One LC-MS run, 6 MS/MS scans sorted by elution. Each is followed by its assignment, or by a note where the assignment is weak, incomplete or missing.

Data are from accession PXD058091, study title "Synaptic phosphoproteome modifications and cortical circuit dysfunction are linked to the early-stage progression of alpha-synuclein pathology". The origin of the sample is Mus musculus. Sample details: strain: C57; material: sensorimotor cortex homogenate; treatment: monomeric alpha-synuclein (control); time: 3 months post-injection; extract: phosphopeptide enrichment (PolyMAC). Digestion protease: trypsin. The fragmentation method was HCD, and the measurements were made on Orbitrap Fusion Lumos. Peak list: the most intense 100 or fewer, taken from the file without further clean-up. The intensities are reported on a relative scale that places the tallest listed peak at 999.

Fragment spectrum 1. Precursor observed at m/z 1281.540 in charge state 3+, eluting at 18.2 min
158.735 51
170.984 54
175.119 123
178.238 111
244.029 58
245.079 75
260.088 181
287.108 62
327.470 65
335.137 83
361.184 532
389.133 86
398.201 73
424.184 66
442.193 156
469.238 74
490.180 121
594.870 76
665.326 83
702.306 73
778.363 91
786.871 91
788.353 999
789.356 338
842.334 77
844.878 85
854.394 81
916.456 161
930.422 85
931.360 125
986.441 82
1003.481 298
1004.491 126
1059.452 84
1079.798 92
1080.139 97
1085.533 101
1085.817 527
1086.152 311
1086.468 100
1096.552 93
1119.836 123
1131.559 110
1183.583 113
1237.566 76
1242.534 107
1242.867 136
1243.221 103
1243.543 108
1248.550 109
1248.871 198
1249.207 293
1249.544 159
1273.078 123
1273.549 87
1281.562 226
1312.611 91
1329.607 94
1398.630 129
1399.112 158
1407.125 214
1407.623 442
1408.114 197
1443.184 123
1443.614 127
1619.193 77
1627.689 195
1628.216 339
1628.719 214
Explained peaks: {"175.119": "y1", "245.079": "int DE", "260.088": "b3", "361.184": "y3", "389.133": "b4", "398.201": "int PGDK", "442.193": "int PGSEA", "469.238": "int PGDKA", "490.180": "b5", "665.326": "y13-H3PO4^2", "788.353": "y8", "789.356": "y8 M+1", "844.878": "y16-H3PO4^2", "916.456": "y9", "931.360": "b10", "986.441": "y10-NH3", "1003.481": "y10", "1004.491": "y10 M+1", "1059.452": "y20-H3PO4^2", "1086.468": "b22^2", "1131.559": "y11", "1273.078": "y24-H3PO4^2", "1407.623": "y27-H3PO4^2", "1408.114": "y27-H3PO4^2 M+1", "1627.689": "b17", "1628.216": "y32-H3PO4^2", "1628.719": "y32-H3PO4^2 M+1"}
Shortlist:
1) SGDETPGSEAPGDKAVEEQGDDQ(+0.98)DS(+79.97)EKSKPAGSDGER: doubtful
2) SGDETPGSEAPGDKAVEEQ(+0.98)GDDQDS(+79.97)EKSKPAGSDGER: doubtful
3) SGDETPGSEAPGDKAVEEQGDDQDS(+79.97)EKSKPAGSDGER via the M+1 peak: doubtful
Taxon: Mus musculus

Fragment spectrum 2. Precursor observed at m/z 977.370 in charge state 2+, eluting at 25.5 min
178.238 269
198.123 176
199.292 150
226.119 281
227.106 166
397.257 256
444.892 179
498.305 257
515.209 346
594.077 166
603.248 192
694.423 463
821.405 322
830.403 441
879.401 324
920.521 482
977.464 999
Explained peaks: {"397.257": "y3", "498.305": "y4", "515.209": "b5-H3PO4", "694.423": "y6", "920.521": "y8"}
Shortlist:
1) S(+79.97)DDSKS(+79.97)SS(+79.97)PEPVTHLK: doubtful
2) S(+79.97)DDSKSS(+79.97)S(+79.97)PEPVTHLK: doubtful
3) S(+79.97)DDS(+79.97)KSSS(+79.97)PEPVTHLK: doubtful
4) SDDS(+79.97)KSS(+79.97)S(+79.97)PEPVTHLK: doubtful

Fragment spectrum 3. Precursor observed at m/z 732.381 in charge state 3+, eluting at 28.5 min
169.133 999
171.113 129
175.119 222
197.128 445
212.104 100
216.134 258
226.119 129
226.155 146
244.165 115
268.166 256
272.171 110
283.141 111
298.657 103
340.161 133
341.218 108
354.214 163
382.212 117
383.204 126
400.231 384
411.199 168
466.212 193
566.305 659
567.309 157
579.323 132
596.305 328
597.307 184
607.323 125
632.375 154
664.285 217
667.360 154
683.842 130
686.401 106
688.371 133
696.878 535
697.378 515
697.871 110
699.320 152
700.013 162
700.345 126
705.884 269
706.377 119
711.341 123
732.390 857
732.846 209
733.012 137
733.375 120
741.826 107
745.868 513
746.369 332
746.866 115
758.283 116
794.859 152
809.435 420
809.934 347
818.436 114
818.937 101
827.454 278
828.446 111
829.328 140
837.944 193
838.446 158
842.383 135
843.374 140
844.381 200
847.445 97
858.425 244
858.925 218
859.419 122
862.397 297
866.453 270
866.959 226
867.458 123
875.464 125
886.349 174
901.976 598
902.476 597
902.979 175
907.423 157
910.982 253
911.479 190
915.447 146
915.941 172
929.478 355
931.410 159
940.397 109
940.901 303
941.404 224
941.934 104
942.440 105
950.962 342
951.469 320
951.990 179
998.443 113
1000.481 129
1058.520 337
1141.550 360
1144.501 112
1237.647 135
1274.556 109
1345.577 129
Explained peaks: {"171.113": "b2", "226.155": "y2-H2O", "244.165": "y2", "268.166": "y5^2", "341.218": "y3", "579.323": "y11-H3PO4^2", "632.375": "y6", "1141.550": "y10"}
Shortlist:
1) AVVVSPKEENKAT(+79.97)EPPPPPK via the M+1 peak: doubtful

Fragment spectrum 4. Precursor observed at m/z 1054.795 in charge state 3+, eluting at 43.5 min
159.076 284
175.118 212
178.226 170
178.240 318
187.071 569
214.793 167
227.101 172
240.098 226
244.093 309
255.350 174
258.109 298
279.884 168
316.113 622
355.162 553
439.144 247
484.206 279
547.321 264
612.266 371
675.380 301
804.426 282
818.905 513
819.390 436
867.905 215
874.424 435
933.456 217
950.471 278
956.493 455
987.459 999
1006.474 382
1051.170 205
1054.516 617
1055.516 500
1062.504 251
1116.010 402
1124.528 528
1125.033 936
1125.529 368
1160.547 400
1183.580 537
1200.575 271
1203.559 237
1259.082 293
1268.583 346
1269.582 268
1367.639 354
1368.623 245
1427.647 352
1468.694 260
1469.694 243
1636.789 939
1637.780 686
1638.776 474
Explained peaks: {"159.076": "a2", "175.118": "y1", "187.071": "b2", "316.113": "b3", "355.162": "int PEQ", "484.206": "int PEQE", "547.321": "y5", "612.266": "int PEQEQ", "675.380": "y6", "804.426": "y7", "818.905": "y15-H3PO4^2", "867.905": "y15^2", "933.456": "y8", "1062.504": "y9", "1124.528": "y20-H3PO4^2", "1125.033": "y20-H3PO4^2 M+1", "1125.529": "y20-H3PO4^2 M+2", "1203.559": "y22-H3PO4^2", "1268.583": "y11-H3PO4", "1269.582": "y11-H3PO4 M+1", "1367.639": "y12-H3PO4", "1468.694": "y13-H3PO4", "1469.694": "y13-H3PO4 M+1", "1636.789": "y15-H3PO4", "1637.780": "y15-H3PO4 M+1", "1638.776": "y15-H3PO4 M+2"}
Shortlist:
1) GEEVDQSAPEQEQPATVS(+79.97)HEEEQASTIR via the M+1 peak: confident
Elemental formula: C125H198N37O57P; Calculated monoisotopic mass: 3160.3470 Da; Taxon: Mus musculus

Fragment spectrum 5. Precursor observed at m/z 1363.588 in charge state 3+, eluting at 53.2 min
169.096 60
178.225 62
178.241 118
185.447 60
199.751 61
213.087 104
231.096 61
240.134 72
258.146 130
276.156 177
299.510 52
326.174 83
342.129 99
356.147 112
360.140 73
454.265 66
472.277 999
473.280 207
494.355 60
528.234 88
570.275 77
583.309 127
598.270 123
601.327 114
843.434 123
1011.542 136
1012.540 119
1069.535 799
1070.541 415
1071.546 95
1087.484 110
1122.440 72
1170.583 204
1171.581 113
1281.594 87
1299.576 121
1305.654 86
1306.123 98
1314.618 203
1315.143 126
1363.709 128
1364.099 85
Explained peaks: {"213.087": "b2-H2O", "231.096": "b2", "258.146": "y2-H2O", "276.156": "y2", "342.129": "b3-H2O", "356.147": "int PEE", "360.140": "b3", "454.265": "y4-H2O", "472.277": "y4", "473.280": "y4 M+1", "528.234": "b5-H2O", "583.309": "y5-H2O", "598.270": "int PEELE", "601.327": "y5", "843.434": "y7", "1069.535": "y9", "1070.541": "y9 M+1", "1071.546": "y9 M+2", "1087.484": "b11-H3PO4", "1170.583": "y10", "1171.581": "y10 M+1", "1281.594": "y23^2", "1299.576": "b13-H3PO4"}
Shortlist:
1) ETEVSKGSAES(+79.97)PDEGITTTEGEGEC(+57.02)EQTPEELEPVEK via the M+1 peak: tentative
2) ETEVS(+79.97)KGSAESPDEGITTTEGEGEC(+57.02)EQTPEELEPVEK via the M+1 peak: doubtful
3) ETEVSKGS(+79.97)AESPDEGITTTEGEGEC(+57.02)EQTPEELEPVEK via the M+1 peak: doubtful

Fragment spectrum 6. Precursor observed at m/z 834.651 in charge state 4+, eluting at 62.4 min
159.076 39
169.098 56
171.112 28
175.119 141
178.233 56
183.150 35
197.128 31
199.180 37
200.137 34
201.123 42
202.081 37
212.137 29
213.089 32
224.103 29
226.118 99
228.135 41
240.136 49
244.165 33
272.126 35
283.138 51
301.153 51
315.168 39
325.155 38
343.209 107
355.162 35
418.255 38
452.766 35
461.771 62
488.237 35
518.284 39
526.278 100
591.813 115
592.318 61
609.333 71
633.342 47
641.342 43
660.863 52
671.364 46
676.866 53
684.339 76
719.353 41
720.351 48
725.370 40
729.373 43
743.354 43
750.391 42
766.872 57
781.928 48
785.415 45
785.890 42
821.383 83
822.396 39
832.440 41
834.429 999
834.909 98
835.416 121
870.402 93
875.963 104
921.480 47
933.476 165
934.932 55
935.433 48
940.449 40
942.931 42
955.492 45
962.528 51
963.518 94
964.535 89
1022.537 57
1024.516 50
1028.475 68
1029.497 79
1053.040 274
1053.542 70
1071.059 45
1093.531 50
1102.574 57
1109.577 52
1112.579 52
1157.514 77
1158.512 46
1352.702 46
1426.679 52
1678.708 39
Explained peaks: {"175.119": "y1", "228.135": "int GVA", "343.209": "y3", "418.255": "b7^2", "452.766": "b8-H2O^2", "461.771": "b8^2", "518.284": "b9-H2O^2", "526.278": "y6-H3PO4", "591.813": "b10^2", "592.318": "b10^2 M+1", "641.342": "b11^2", "676.866": "b12^2", "684.339": "y8-H3PO4", "743.354": "y16-H3PO4^2", "870.402": "y10-H3PO4", "875.963": "b16^2", "1028.475": "y12-H3PO4", "1157.514": "y13-H3PO4", "1158.512": "y13-H3PO4 M+1"}
Shortlist:
1) KLETLLHSMEVAQNGVAKEEGTGESAGGS(+79.97)PAR via the M+2 peak: fairly confident
Elemental formula: C135H226N41O53PS; Calculated monoisotopic mass: 3332.5708 Da; Taxon: Mus musculus